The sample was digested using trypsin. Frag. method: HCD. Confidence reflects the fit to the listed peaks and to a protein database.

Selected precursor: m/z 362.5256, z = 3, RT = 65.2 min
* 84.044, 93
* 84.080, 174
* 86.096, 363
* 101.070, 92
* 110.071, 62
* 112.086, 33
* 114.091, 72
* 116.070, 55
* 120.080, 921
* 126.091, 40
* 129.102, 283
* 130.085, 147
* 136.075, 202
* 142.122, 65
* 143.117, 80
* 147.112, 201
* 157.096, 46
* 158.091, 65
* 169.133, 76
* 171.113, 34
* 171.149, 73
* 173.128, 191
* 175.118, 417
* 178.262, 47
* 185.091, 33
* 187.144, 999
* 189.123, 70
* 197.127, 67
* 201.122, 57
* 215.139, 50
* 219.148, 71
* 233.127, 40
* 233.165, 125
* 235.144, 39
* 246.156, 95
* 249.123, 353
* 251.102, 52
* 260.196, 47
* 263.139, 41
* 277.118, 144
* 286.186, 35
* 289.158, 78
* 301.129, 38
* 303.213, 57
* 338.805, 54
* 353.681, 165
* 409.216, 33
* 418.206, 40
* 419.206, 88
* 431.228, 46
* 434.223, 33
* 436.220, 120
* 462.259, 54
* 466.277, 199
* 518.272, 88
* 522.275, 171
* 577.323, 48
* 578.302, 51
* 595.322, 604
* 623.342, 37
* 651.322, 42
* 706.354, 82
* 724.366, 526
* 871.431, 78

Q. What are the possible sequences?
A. TIFEEYKR
Confidence in the match: very strong, 99%

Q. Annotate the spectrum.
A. imm(E-18) at 84.044, imm(K-17) at 84.080, imm(L/I) at 86.096, imm(R-17) at 112.086, imm(F) at 120.080, imm(Y) at 136.075, y1-17 at 158.091, y1 at 175.118, a2 at 187.144, b2-18 at 197.127, b2 at 215.139, int(FE-28) at 249.123, int(FE) at 277.118, y2-17 at 286.186, y4-18^2+ at 289.158, y2 at 303.213, y5-18^2+ at 353.681, y6^2+ at 436.220, y3 at 466.277, y4-17 at 578.302, y4 at 595.322, y5-18 at 706.354, y5 at 724.366, y6 at 871.431

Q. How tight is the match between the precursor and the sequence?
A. The deviation from the calculated m/z of 362.5257 is -0.3 ppm.